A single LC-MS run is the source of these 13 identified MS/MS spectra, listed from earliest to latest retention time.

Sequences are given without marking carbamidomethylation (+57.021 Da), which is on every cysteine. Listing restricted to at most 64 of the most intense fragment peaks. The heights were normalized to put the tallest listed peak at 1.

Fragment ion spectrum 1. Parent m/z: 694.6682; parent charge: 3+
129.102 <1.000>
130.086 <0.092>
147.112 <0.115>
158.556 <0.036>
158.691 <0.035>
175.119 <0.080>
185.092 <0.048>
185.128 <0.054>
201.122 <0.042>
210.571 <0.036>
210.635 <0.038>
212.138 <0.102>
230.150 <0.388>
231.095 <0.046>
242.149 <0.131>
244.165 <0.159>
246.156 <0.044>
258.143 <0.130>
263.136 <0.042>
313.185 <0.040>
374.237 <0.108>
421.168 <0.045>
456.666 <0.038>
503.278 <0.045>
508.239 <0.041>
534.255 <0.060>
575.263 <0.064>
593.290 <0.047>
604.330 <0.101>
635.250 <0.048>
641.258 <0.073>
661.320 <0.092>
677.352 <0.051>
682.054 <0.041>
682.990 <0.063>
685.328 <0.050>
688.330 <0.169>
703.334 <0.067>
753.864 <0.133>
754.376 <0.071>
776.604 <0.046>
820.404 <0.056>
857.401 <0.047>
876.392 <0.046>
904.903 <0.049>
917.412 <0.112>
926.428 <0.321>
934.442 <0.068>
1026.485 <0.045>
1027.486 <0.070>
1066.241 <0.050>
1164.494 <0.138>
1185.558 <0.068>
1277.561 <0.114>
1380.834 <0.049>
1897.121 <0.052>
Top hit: TKTEDTKIDDNSETEGGLK via the M+1 peak, 99%
Theoretical neutral mass: 2079.9808 Da | Order not fixed by the main ion series: T1-K2, T3-D5, S12-E13, G16-L18
Ion assignments:
ion	m/z
y1-H2O	129.102
y1-NH3	130.086
y1	147.112
b2-H2O	212.138
b2	230.150
TE internal	231.095
b3-H2O	313.185
y4	374.237
y5	503.278
b9-NH3^2	508.239
b5	575.263
y6	604.330
p-H2O^3	688.330
y13^2	703.334
y14^2	753.864
y8	820.404
y9-NH3	917.412
y17^2	926.428
y9	934.442
y11	1164.494
y12	1277.561

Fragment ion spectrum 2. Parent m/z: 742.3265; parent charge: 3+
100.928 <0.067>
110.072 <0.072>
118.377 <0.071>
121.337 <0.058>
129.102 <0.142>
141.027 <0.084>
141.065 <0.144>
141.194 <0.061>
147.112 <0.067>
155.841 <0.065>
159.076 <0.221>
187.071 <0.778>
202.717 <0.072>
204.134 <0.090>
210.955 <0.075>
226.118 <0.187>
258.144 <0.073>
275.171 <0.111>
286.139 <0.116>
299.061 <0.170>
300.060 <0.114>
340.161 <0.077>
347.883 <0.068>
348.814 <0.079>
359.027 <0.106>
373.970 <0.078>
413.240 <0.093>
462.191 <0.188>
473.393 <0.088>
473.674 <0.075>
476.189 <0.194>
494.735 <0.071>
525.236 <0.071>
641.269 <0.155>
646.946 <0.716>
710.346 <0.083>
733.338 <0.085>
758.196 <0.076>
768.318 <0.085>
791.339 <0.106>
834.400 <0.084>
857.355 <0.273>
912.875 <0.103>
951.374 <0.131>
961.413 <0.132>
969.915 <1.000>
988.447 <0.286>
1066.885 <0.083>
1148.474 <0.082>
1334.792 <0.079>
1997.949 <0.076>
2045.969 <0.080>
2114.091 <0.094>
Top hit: GEVPQNANEHCPGTEAEEAGK via the M+1 peak, 99%
Theoretical neutral mass: 2222.9498 Da | Order not fixed by the main ion series: G1-E2, P4-Q5, N6-H10, P12-T14, E15-E18
Ion assignments:
ion	m/z
imm H	110.072
y1-H2O	129.102
y1	147.112
a2	159.076
b2	187.071
y2	204.134
PQ internal	226.118
a3	258.144
y3	275.171
b3	286.139
PQN internal	340.161
y10^2	494.735
PQNAN internal	525.236
y18^3	646.946
y7	733.338
y15-H2O^2	791.339
y16^2	857.355
y17-NH3^2	912.875
y18-NH3^2	961.413
y18^2	969.915
y10	988.447
y11	1148.474

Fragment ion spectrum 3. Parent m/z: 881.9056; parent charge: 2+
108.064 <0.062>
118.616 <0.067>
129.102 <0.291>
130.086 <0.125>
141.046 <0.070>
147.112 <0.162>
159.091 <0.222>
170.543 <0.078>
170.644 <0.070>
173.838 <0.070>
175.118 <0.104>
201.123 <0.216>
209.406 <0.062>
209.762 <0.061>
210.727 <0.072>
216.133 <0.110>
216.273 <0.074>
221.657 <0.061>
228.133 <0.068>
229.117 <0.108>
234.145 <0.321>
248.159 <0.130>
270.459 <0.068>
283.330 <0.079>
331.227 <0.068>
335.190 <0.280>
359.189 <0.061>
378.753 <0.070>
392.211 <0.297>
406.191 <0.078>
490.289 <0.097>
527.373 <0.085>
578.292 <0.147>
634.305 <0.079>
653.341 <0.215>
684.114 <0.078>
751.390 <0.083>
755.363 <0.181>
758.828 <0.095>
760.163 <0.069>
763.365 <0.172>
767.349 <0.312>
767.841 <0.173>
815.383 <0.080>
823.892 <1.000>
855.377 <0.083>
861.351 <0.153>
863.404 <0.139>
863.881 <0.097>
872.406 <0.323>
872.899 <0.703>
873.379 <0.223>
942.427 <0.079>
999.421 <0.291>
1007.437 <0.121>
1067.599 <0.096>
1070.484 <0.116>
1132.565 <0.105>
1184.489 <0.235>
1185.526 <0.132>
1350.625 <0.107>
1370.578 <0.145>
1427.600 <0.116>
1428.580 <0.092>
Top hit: DLPSRADEDANWGTSK via the M+1 peak, 99%
Theoretical neutral mass: 1760.7966 Da | Order not fixed by the main ion series: P3-D7, E8-D9
Ion assignments:
ion	m/z
y1-H2O	129.102
y1-NH3	130.086
y1	147.112
imm W	159.091
a2	201.123
y2-H2O	216.133
b2	229.117
y2	234.145
y3	335.190
y4	392.211
y5	578.292
b7	755.363
y14-NH3^2	758.828
y7	763.365
y14^2	767.349
y15-NH3^2	815.383
y15^2	823.892
p-H2O^2	872.406
p-NH3^2	872.899
b9	999.421
y9	1007.437
b10	1070.484
b11	1184.489
b12	1370.578
b13	1427.600

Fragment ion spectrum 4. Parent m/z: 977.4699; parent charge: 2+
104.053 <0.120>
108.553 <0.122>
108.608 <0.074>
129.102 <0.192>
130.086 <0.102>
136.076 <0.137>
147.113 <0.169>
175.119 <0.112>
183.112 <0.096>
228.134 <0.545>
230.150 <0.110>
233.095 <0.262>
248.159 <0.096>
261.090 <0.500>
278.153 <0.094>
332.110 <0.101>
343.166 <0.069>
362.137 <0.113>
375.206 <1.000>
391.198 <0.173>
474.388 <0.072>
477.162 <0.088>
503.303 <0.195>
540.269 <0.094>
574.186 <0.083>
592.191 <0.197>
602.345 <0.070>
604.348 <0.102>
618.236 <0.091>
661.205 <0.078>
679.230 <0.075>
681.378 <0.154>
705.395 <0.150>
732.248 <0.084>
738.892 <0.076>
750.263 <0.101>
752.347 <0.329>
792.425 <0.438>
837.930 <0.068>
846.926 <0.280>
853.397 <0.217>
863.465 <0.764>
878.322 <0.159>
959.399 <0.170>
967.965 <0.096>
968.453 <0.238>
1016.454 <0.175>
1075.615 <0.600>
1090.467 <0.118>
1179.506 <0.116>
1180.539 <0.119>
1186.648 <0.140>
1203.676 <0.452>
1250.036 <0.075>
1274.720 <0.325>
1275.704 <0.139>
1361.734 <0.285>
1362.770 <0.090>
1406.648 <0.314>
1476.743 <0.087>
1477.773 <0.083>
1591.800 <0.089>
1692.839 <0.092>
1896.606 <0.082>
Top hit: METDDSAQVIASTTKPMK via the M+1 peak, 99%
Theoretical neutral mass: 1951.9231 Da | Order not fixed by the main ion series: M1-E2, V9-I10
Ion assignments:
ion	m/z
imm M	104.053
y1-H2O	129.102
y1-NH3	130.086
y1	147.113
QV internal	228.134
TK internal	230.150
a2	233.095
b2	261.090
y2	278.153
TDD internal	332.110
b3	362.137
y3	375.206
b4	477.162
y4	503.303
b5-H2O	574.186
b5	592.191
y11^2	602.345
y5	604.348
b6-H2O	661.205
b6	679.230
y13^2	681.378
y6	705.395
b7-H2O	732.248
y14^2	738.892
b7	750.263
y7	792.425
y16-H2O^2	837.930
y16^2	846.926
y8	863.465
b8	878.322
p-H2O^2	967.965
p-NH3^2	968.453
y10	1075.615
b10	1090.467
y11-NH3	1186.648
y11	1203.676
y12	1274.720
y13	1361.734
y15	1591.800
y16	1692.839

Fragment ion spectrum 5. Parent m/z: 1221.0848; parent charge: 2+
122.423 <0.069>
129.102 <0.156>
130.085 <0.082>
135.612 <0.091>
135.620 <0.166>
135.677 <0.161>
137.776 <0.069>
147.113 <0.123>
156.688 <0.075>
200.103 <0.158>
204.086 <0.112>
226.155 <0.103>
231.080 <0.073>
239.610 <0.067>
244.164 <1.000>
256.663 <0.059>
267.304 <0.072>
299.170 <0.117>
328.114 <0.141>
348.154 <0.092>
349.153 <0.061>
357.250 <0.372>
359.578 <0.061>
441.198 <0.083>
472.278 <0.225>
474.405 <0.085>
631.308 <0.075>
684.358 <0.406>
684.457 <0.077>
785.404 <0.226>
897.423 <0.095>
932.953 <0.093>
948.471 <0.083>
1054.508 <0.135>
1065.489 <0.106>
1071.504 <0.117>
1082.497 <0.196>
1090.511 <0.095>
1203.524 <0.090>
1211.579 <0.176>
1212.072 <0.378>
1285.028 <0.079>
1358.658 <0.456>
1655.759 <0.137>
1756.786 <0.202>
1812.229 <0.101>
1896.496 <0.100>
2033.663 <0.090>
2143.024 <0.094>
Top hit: AQVYNAGGPSHPQNAYTPDDLPK via the M+1 peak, 99%
Theoretical neutral mass: 2439.1455 Da | Order not fixed by the main ion series: A1-Q2, Y4-N5, G7-H11, Q13-A15, P18-D19
Ion assignments:
ion	m/z
y1-H2O	129.102
y1-NH3	130.085
y1	147.113
b2	200.103
y2-H2O	226.155
y2	244.164
b3	299.170
PDD internal	328.114
YNA internal	349.153
y3	357.250
PDDL internal	441.198
y4	472.278
y11^2	631.308
y6	684.358
y7	785.404
y17^2	897.423
y18^2	932.953
y8	948.471
a11	1054.508
b11-NH3	1065.489
y20^2	1071.504
b11	1082.497
p-H2O^2	1211.579
p-NH3^2	1212.072
y12	1358.658
b16	1655.759
b17	1756.786

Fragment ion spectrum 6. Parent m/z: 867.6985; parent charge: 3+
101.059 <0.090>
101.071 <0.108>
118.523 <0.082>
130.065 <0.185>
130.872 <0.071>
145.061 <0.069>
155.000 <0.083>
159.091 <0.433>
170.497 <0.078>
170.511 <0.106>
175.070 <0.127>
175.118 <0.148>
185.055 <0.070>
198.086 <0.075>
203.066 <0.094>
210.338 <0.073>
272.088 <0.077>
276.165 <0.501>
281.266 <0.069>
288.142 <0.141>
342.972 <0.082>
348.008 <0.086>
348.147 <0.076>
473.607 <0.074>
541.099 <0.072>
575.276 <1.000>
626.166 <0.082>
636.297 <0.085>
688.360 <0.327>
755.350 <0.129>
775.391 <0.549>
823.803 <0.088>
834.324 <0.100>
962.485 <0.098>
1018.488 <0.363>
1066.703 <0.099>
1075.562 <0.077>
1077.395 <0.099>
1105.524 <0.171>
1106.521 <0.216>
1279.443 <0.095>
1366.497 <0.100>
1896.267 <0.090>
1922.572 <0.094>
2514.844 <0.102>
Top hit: DSSSEDGRDAGSDSQSGWSLPSDTR via the M+2 peak, 98%
Theoretical neutral mass: 2598.0702 Da | Order not fixed by the main ion series: D1-S2, S3-R8, D9-G11, S12-D13, G17-W18, P21-D23
Ion assignments:
ion	m/z
imm Q	101.071
GS internal	145.061
imm W	159.091
a2	175.070
y1	175.118
b2-H2O	185.055
b2	203.066
b3-H2O	272.088
y2	276.165
y5^2	288.142
y5	575.276
y6	688.360
y7	775.391
b8	834.324
y9	1018.488
b11	1077.395
y10	1105.524
y10 iso1	1106.521
b13	1279.443
b14	1366.497

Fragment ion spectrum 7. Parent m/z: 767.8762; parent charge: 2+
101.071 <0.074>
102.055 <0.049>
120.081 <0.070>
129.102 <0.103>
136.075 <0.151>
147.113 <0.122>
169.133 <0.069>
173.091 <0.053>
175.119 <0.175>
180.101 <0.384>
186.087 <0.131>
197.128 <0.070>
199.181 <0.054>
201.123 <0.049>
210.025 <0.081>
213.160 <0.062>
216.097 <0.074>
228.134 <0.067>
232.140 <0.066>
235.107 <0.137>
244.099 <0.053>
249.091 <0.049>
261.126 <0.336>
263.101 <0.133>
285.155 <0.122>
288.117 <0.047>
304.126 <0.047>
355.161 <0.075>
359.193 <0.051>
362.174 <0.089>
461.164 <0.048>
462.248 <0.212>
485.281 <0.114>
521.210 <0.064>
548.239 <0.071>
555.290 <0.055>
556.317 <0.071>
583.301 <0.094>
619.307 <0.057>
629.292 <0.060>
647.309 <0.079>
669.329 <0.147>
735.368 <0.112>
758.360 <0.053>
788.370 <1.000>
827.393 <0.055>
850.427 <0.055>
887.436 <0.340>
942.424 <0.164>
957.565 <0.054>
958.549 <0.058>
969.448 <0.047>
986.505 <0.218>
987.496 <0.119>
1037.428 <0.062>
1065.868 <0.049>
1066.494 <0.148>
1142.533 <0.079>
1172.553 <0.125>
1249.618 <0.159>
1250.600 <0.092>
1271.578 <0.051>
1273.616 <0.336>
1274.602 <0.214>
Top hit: LM[+15.9949]TGEVVPNDGMVR via the M+1 peak, 99%
Theoretical neutral mass: 1532.7327 Da | Order not fixed by the main ion series: L1-M2, G4-E5, P8-D10, G11-V13
Ion assignments:
ion	m/z
imm E	102.055
y1	175.119
b2-CH4SO	197.128
M[+15.9949]T internal	249.091
b2	261.126
TGE internal	288.117
b3	362.174
y4	462.248
b5	548.239
a6	619.307
b6-H2O	629.292
b6	647.309
p-CH4SO^2	735.368
p-H2O^2	758.360
y7	788.370
y8	887.436
y9	986.505
y12	1273.616

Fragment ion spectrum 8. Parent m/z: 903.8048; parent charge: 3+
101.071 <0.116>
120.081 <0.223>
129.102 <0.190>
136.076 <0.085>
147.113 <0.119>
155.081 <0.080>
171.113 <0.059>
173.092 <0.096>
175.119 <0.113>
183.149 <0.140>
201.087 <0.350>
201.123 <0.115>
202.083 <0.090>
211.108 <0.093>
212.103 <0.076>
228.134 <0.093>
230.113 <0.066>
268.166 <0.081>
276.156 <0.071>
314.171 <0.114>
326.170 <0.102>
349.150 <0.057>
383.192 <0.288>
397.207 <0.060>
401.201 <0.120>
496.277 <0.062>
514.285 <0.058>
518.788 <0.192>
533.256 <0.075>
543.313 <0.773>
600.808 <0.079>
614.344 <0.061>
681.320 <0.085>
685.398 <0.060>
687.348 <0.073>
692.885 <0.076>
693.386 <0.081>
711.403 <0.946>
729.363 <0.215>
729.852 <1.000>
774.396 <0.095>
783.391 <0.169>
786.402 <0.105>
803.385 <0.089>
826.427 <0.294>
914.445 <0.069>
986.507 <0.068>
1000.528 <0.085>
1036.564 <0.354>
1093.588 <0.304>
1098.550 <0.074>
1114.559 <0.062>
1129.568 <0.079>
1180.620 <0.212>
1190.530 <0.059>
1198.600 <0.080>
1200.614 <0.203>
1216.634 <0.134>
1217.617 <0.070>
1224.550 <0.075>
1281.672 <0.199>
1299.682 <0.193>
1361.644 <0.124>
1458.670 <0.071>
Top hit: AEISLSN[+0.9840]GKVEAVQTSGPIDPAPGLEK via the M+1 peak, 90%
Theoretical neutral mass: 2707.3916 Da | Order not fixed by the main ion series: A1-E2, S6-V10, P18-I19, P23-L25
Ion assignments:
ion	m/z
imm Q	101.071
y1-H2O	129.102
y1	147.113
GP internal	155.081
AV internal	171.113
a2	173.092
b2	201.087
IS internal	201.123
QT-H2O internal	212.103
VQ internal	228.134
QT internal	230.113
GPI internal	268.166
y2	276.156
b3	314.171
PID internal	326.170
b4-H2O	383.192
IDPA internal	397.207
b4	401.201
b5-H2O	496.277
b5	514.285
y10^2	518.788
y5	543.313
b12^2	600.808
y6	614.344
y7-H2O	693.386
y7	711.403
y8	826.427
b10	1000.528
y10	1036.564
y11	1093.588
b11	1129.568
y12	1180.620
b12	1200.614
y13	1281.672
b13	1299.682

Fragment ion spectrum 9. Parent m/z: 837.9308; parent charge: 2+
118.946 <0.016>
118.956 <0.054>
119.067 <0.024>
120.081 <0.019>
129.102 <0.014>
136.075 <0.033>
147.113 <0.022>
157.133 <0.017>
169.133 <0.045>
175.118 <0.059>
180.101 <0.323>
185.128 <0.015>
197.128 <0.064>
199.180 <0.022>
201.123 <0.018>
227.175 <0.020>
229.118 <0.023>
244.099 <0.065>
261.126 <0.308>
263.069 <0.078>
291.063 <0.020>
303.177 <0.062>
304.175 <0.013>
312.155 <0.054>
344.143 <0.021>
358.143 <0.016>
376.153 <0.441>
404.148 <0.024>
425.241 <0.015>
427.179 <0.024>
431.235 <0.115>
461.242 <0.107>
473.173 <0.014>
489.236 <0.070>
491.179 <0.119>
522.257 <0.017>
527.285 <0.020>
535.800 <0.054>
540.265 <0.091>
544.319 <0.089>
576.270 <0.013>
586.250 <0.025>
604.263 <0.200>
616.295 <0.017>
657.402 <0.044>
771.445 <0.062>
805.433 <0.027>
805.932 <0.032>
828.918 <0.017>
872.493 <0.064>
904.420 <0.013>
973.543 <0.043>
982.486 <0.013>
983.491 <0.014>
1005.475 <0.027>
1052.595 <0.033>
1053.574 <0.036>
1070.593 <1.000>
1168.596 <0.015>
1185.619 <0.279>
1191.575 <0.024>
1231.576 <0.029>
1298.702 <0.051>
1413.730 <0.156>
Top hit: LM[+15.9949]DLDPTTNLLQQR via the M+1 peak, 99%
Theoretical neutral mass: 1672.8454 Da | Order not fixed by the main ion series: L1-M2
Ion assignments:
ion	m/z
y1	175.118
b2-CH4SO	197.128
LL-CO internal	199.180
DL-CO internal	201.123
LL internal	227.175
DL internal	229.118
b2	261.126
M[+15.9949]D internal	263.069
y2	303.177
b3-CH4SO	312.155
DLD internal	344.143
b3-H2O	358.143
b3	376.153
b4-CH4SO	425.241
y3	431.235
a4	461.242
b4	489.236
M[+15.9949]DLD internal	491.179
PTTNL internal	527.285
y9^2	535.800
b5-CH4SO	540.265
y4	544.319
a5	576.270
b5-H2O	586.250
b5	604.263
y5	657.402
y6	771.445
p-CH4SO^2	805.433
p-CH4SO^2 iso1	805.932
p-NH3^2	828.918
y7	872.493
y8	973.543
y9-NH3	1053.574
y9	1070.593
y10-NH3	1168.596
y10	1185.619
y11	1298.702
y12	1413.730

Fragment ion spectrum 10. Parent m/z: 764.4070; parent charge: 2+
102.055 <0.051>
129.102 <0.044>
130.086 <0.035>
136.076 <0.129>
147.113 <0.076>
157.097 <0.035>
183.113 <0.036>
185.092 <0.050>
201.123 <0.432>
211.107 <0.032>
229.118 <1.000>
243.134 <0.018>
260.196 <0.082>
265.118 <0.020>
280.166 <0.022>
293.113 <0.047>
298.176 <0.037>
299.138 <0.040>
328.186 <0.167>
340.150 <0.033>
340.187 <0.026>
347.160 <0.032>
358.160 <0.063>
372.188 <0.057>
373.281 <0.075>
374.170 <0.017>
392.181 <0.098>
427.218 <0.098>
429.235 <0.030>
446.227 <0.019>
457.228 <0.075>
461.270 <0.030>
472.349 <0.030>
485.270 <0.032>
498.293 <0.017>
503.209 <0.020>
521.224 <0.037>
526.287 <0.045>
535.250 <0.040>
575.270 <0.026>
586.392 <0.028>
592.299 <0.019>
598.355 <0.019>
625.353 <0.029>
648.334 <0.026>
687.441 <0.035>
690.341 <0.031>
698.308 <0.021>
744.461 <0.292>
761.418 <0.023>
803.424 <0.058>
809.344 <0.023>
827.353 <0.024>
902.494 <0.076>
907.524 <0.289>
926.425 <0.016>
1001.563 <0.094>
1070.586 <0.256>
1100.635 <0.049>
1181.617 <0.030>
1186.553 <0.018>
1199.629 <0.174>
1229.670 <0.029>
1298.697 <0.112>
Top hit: VEVEYYGTNVILK via the M+1 peak, 99%
Theoretical neutral mass: 1525.8028 Da | Order not fixed by the main ion series: V1-E2
Ion assignments:
ion	m/z
imm E	102.055
y1-H2O	129.102
y1-NH3	130.086
imm Y	136.076
y1	147.113
a2	201.123
b2-H2O	211.107
b2	229.118
y2	260.196
EY-CO internal	265.118
EY internal	293.113
b3	328.186
EVE-H2O internal	340.150
EVE internal	358.160
GTNV internal	372.188
y3	373.281
VEY-H2O internal	374.170
VEY internal	392.181
a4	429.235
b4	457.228
y4	472.349
EVEY internal	521.224
y5	586.392
y6	687.441
y7	744.461
y8	907.524
y9	1070.586
y10-H2O	1181.617
y10	1199.629
y11	1298.697

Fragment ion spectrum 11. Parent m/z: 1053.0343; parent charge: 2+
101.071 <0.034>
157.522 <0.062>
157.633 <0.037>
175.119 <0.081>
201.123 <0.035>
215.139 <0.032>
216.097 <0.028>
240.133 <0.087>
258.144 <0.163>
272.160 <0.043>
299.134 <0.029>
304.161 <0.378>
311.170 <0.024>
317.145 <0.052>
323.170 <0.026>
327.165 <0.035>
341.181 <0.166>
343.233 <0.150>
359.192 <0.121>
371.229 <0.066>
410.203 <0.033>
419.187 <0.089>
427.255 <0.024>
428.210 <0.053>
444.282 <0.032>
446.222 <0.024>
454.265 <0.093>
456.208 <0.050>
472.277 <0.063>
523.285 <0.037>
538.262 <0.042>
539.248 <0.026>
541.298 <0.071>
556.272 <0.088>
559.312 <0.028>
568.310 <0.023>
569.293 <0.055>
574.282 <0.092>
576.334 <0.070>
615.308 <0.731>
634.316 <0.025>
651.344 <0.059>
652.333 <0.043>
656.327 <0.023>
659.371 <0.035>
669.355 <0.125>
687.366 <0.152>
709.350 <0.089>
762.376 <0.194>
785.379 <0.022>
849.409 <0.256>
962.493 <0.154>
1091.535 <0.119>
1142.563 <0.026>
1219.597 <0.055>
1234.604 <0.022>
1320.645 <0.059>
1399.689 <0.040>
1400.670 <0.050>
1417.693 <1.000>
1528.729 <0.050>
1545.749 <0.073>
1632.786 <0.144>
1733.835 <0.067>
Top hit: ISGLTSQPTQELSFPVDER via the M+1 peak, 99%
Theoretical neutral mass: 2103.0484 Da | Order not fixed by the main ion series: I1-S2, P15-V16
Ion assignments:
ion	m/z
imm Q	101.071
y1	175.119
b2	201.123
LT internal	215.139
SQ internal	216.097
b3-H2O	240.133
b3	258.144
GLT internal	272.160
TSQ-H2O internal	299.134
y2	304.161
TSQ internal	317.145
QPT internal	327.165
a4	343.233
SGLT internal	359.192
b4	371.229
y3	419.187
a5	444.282
b5-H2O	454.265
PTQE internal	456.208
b5	472.277
b6-H2O	541.298
b6	559.312
PTQEL internal	569.293
y5	615.308
PTQELS internal	656.327
a7	659.371
b7-H2O	669.355
b7	687.366
y12^2	709.350
y6	762.376
y7	849.409
y8	962.493
y9	1091.535
b11	1142.563
y10	1219.597
y11	1320.645
y12-H2O	1399.689
y12-NH3	1400.670
y12	1417.693
y13-NH3	1528.729
y13	1545.749
y14	1632.786
y15	1733.835

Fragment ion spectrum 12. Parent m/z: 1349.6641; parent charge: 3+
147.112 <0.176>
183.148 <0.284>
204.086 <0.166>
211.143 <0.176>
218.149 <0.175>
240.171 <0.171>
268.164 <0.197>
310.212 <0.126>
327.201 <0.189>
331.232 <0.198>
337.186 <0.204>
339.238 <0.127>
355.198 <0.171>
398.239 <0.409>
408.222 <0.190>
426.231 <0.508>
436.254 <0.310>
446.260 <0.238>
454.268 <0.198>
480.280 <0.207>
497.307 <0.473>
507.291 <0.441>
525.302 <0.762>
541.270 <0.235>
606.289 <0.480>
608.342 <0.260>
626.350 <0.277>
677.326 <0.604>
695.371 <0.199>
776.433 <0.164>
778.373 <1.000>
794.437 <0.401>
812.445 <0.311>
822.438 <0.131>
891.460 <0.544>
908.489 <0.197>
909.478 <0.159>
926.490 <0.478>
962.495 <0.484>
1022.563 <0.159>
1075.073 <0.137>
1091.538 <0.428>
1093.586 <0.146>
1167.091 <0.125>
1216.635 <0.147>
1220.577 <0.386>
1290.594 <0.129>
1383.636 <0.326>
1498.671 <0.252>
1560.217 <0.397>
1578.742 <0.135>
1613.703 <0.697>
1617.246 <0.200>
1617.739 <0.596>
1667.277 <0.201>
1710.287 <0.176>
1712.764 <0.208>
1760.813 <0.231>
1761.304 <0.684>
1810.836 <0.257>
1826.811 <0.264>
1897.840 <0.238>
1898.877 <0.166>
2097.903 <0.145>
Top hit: ASGPIVTSVNPSNNKPIATVAEANVDDYEEALTACDLAK via the M+2 peak, 95%
Theoretical neutral mass: 4043.9634 Da | Order not fixed by the main ion series: A1-I5, S8-V9, P11-V20, A21-E22
Ion assignments:
ion	m/z
y1	147.112
PI-CO internal	183.148
PI internal	211.143
y2	218.149
GPI internal	268.164
PIV internal	310.212
y3	331.232
KPI internal	339.238
SGPI internal	355.198
a5	398.239
b5-H2O	408.222
b5	426.231
y4	446.260
a6	497.307
b6-H2O	507.291
b6	525.302
PSNNK internal	541.270
y5	606.289
b7-H2O	608.342
b7	626.350
y6	677.326
b8-H2O	695.371
y7	778.373
b9-H2O	794.437
b9	812.445
y8	891.460
b10-H2O	908.489
b10-NH3	909.478
b10	926.490
y9	962.495
y10	1091.538
b24^2	1167.091
b25^2	1216.635
y11	1220.577
y12	1383.636
y13	1498.671
y29^2	1560.217
y14	1613.703
y30^2	1617.246
y30^2 iso1	1617.739
y32^2	1710.287
y15	1712.764
y33^2	1760.813
y33^2 iso1	1761.304
y16	1826.811
y17	1897.840
y19	2097.903

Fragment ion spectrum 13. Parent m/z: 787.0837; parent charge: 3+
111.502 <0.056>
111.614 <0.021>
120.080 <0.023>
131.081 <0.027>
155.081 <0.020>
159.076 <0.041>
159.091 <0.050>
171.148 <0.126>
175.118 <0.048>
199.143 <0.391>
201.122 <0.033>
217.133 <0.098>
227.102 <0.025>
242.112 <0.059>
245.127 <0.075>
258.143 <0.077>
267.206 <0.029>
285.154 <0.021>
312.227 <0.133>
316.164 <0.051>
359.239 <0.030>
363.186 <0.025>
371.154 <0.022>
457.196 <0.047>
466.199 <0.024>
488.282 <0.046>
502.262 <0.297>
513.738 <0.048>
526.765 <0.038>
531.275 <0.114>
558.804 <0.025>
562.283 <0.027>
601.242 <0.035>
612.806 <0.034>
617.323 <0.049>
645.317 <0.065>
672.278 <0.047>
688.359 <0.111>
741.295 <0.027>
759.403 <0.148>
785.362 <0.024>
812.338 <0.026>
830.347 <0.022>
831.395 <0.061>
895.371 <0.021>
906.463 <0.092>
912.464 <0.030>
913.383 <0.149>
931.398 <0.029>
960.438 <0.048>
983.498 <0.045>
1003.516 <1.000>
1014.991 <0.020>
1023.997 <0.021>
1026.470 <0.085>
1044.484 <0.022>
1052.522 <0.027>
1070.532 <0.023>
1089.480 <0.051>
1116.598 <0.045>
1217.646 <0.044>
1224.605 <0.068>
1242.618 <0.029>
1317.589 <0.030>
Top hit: VVLPEGSTEASATLPFAAEEALR via the M+1 peak, 90%
Theoretical neutral mass: 2357.2115 Da | Order not fixed by the main ion series: P4-E9, A21-L22
Ion assignments:
ion	m/z
imm F	120.080
AS-CO internal	131.081
AS internal	159.076
a2	171.148
y1	175.118
b2	199.143
PF-CO internal	217.133
PE internal	227.102
PF internal	245.127
b3	312.227
PFA internal	316.164
y3	359.239
PEGS internal	371.154
y4	488.282
y9^2	502.262
y10^2	558.804
PEGSTE internal	601.242
y5	617.323
y6	688.359
y7	759.403
y8	906.463
b9	912.464
b10	983.498
y9	1003.516
y20-H2O^2	1014.991
y20^2	1023.997
b11-H2O	1052.522
b11	1070.532
y10	1116.598
y11	1217.646
b13-H2O	1224.605
b13	1242.618

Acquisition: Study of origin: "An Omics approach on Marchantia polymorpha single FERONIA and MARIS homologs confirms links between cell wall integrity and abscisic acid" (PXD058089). Source species: Marchantia polymorpha. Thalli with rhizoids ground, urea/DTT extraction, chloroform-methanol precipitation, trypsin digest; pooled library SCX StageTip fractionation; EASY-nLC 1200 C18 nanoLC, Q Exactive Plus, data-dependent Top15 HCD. Sample details: run type: fraction series; material: thallus with rhizoids; pooled conditions: Tak-1, Tak-2, Mpfer-1, Mpmri-1; extract: strong cation exchange fractionation; fraction: SCX fraction 5. Digestion protease: trypsin. Instrument = Q Exactive Plus; fragmentation = HCD.